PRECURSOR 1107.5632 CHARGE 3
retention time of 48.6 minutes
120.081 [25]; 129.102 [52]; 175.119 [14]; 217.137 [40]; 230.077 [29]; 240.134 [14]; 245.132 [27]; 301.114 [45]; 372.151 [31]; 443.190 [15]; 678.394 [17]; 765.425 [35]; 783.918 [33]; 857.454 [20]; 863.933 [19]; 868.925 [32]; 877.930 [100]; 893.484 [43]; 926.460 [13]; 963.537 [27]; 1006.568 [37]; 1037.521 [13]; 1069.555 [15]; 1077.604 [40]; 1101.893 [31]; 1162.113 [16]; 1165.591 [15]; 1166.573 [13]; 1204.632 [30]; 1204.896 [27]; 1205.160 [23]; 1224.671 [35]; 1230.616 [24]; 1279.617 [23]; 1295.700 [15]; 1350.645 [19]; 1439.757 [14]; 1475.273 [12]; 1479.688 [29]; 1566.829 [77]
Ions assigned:
ion	m/z
b16++	877.930
y15	1566.829
b3	301.114
y8	893.484
y10	1077.604
y9	1006.568
y7	765.425
y11	1224.671
y15++	783.918
b16-H2O++	868.925
b4	372.151
parent-NH3+++	1101.893
b14	1479.688
b2	230.077
imm. F	120.081
b12	1279.617
y16++	857.454
b13	1350.645
y6	678.394
y12	1295.700
b5	443.190
y26++	1439.757
y1	175.119
b17++	926.460
y27++	1475.273
Best candidate: DNAAAGAFYRELAEKFPSSAFALQSGGYLLR (firm)
Modifications: none | Calculated monoisotopic mass: 3319.6626 Da | Bond coverage: 18 of 30 | Protein match: Ancillary SecYEG translocon subunit/Cell division coordinator CpoB TPR domain-containing protein (Amuc_1056, B2UQZ7) | Location: 196-226 | Organism: Akkermansia muciniphila | Measured neutral mass: 3319.668 Da | Order not shown by the fragments: D1-N2, G6-L12, G26-L30

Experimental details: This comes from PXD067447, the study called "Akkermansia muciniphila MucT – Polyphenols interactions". The sample was taken from Akkermansia muciniphila ATCC BAA-835. Conditions of this sample: strain: MucT (ATCC BAA-835); material: cells; medium: basal medium; treatment: vehicle control; time: 21 h. The protease here was trypsin. These are HCD spectra acquired on Orbitrap Exploris 480.